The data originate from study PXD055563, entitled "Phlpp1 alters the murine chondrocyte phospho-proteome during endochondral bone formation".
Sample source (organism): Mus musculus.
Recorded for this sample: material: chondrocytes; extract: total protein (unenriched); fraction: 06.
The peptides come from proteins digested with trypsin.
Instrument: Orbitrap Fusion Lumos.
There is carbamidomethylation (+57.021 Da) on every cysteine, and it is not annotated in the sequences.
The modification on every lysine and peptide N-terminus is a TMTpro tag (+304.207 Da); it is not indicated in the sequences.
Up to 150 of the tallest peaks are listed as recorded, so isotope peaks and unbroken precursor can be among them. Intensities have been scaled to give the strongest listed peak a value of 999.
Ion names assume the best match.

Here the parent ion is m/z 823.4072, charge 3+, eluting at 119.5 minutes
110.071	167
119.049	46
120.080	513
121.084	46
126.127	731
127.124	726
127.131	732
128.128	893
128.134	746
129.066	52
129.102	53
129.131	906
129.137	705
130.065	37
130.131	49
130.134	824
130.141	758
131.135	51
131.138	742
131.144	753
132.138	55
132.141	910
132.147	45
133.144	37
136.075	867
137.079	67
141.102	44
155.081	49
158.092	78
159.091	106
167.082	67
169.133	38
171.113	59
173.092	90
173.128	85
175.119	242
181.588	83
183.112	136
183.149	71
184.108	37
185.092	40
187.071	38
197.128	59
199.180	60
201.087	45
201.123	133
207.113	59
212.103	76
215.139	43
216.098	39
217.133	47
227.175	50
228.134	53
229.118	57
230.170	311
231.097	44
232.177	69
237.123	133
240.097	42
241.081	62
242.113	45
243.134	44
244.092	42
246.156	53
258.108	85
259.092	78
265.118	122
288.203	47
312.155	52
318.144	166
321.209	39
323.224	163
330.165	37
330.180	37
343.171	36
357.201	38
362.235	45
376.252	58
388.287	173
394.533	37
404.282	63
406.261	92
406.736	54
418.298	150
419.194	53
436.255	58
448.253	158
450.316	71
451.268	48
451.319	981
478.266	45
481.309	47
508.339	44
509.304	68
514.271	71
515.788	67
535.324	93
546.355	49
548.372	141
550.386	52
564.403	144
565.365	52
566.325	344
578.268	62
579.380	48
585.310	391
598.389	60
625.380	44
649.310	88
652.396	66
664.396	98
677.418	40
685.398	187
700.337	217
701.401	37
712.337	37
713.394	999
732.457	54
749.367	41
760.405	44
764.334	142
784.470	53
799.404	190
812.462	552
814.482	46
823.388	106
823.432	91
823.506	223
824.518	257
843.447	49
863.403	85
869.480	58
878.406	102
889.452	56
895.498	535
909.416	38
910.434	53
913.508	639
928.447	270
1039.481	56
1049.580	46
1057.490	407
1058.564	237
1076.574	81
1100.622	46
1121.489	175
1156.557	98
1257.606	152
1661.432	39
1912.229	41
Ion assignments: 175.12 = y1 | 246.16 = y2 | 578.27 = y5 | 649.31 = y6 | 764.33 = y7 | 863.40 = y8 | 1121.49 = y10 | 878.41 = y16^2 | 362.24 = b1 | 509.30 = b2 | 566.33 = b3 | 713.39 = b4 | 812.46 = b5 | 913.51 = b6 | 1076.57 = b7 | 158.09 = y1-17 | 343.17 = y3-17 | 514.27 = y5-64 | 585.31 = y6-64 | 700.34 = y7-64 | 799.40 = y8-64 | 928.45 = y9-64 | 1057.49 = y10-64 | 1156.56 = y11-64 | 1257.61 = y12-64 | 895.50 = b6-18 | 1058.56 = b7-18 | 481.31 = a2 | 685.40 = a4 | 784.47 = a5 | 155.08 = int(AT-18) | 173.09 = int(AT) | 173.13 = int(VT-28) | 183.11 = int(VT-18) | 187.07 = int(DA) | 201.12 = int(VT) | 229.12 = int(VE) | 231.10 = int(EE-28) | 237.12 = int(TY-28) | 241.08 = int(EE-18) | 258.11 = int(DAA) | 259.09 = int(EE) | 265.12 = int(TY) | 312.16 = int(TVE-18) | 330.17 = int(TVE) | 120.08 = imm F | 136.08 = imm Y | 126.13 = tag reporter | 127.12 = tag reporter | 127.13 = tag reporter | 128.13 = tag reporter | 128.13 = tag reporter | 129.13 = tag reporter | 129.14 = tag reporter | 130.13 = tag reporter | 130.13 = tag reporter | 130.14 = tag reporter | 131.14 = tag reporter | 131.14 = tag reporter | 131.14 = tag reporter | 132.14 = tag reporter | 132.14 = tag reporter | 132.15 = tag reporter | 133.14 = tag reporter | 121.08 = imm F+i | 137.08 = imm Y+i
Ranked matches:
1) GFGFVTYATVEEVDAAM(+15.99)NAR - 0.99
Modified residues: oxidation on M17
Theoretical neutral mass: 2467.2014 Da
Precursor mass error: -0.7 ppm
Explained intensity: 73%
Species: Mus musculus